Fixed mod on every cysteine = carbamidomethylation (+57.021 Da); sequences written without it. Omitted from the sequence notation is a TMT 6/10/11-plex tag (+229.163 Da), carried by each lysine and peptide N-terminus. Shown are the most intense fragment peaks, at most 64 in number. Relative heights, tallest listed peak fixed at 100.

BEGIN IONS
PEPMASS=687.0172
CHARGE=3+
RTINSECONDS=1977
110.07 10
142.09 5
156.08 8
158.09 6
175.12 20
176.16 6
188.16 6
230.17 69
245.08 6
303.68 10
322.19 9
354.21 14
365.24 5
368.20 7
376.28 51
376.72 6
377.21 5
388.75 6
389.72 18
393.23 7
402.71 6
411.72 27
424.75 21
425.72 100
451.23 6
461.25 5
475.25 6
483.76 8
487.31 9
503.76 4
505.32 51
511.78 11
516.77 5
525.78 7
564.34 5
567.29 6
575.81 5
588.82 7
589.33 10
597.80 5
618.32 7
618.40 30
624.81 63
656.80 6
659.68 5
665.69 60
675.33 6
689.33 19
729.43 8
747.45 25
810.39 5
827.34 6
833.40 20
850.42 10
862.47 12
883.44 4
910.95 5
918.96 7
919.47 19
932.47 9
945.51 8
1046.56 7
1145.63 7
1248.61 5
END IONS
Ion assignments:
376.28: y1+ +K
505.32: y2+ +E
618.40: y3+ +I
747.45: y4+ +E
862.47: y5+ +D
393.23: b1+ +Y
303.68: b3++ +GR
368.20: b4++ +E
850.42: b5+ +D
425.72: b5++
475.25: b6++ +V
525.78: b7++ +T
656.80: b9++ +M[+15.9949]D
487.31: y2-H2O+
729.43: y4-H2O+
945.51: y6-CH4SO+
1046.56: y7-CH4SO+
1145.63: y8-CH4SO+
589.33: b3-NH3+
833.40: b5-NH3+
932.47: b6-NH3+
516.77: b7-H2O++
1248.61: b9-CH4SO+
365.24: a1+
665.69: prec-CH4SO+++
245.08: internal-ED
230.17: cleaved tag
Call: YGREDVTM[+15.9949]DEIEK (confidence 0.99)
Mods: oxidation on M8 | Formula: C82[13C]8H145N19[15N]2O31S | Theoretical neutral mass: 2058.0345 Da | Mass error: -2.3 ppm | Matched intensity: 59% | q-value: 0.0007 | Observed mass: 2058.030 Da

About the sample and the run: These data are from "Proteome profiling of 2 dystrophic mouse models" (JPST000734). The sample originates from Mus musculus. Recorded for this sample: strain: C57BL/6 background; material: tibialis anterior muscle; health: mixed: healthy and Duchenne muscular dystrophy models; time: 16 weeks of age; multiplexed genotypes: wild type, mdx, mdx52 (3 mice each); fraction: IEF fraction 30. Peptides were generated by digestion with trypsin. Spectra were acquired by HCD fragmentation; the instrument was Q Exactive.